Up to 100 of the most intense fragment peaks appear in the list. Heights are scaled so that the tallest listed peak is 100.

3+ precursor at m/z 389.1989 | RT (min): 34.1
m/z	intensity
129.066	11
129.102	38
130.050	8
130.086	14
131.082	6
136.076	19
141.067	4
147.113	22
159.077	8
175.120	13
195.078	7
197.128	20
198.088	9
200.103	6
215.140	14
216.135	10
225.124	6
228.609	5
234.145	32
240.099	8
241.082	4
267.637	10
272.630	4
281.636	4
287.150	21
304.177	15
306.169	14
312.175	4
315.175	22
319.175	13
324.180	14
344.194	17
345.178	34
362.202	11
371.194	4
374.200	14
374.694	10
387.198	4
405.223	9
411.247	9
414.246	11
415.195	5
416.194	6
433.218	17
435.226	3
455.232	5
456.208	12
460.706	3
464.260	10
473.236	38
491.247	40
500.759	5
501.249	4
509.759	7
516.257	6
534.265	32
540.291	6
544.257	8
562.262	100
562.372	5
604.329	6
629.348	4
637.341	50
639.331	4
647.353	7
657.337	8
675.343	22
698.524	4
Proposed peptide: FREELEQSK (0.99)
Modified residues: none; Error: -2.3 ppm; Explained intensity: 58%; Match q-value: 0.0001; Organism: Mus musculus; Measured neutral mass: 1164.575 Da; Order taken from the database: none
Ion assignments:
- 129.102: y_1-H2O
- 130.086: y_1-NH3
- 147.113: y_1
- 216.135: y_2-H2O
- 234.145: y_2
- 272.630: b_4-H2O++
- 281.636: b_4++
- 287.150: b_2-NH3
- 304.177: b_2
- 344.194: y_3-H2O
- 345.178: y_3-NH3
- 362.202: y_3
- 371.194: internal-LEQ
- 405.223: a_3
- 415.195: internal-REE
- 416.194: b_3-NH3
- 433.218: b_3
- 473.236: y_4-H2O
- 491.247: y_4
- 500.759: y_8-H2O++
- 501.249: y_8-NH3++
- 509.759: y_8++
- 534.265: a_4
- 544.257: b_4-H2O
- 562.262: b_4
- 604.329: y_5
- 647.353: a_5
- 657.337: b_5-H2O
- 675.343: b_5

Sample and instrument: Source organism: Mus musculus. Cleavage enzyme: trypsin. Data were collected with HCD fragmentation on Orbitrap Exploris 480.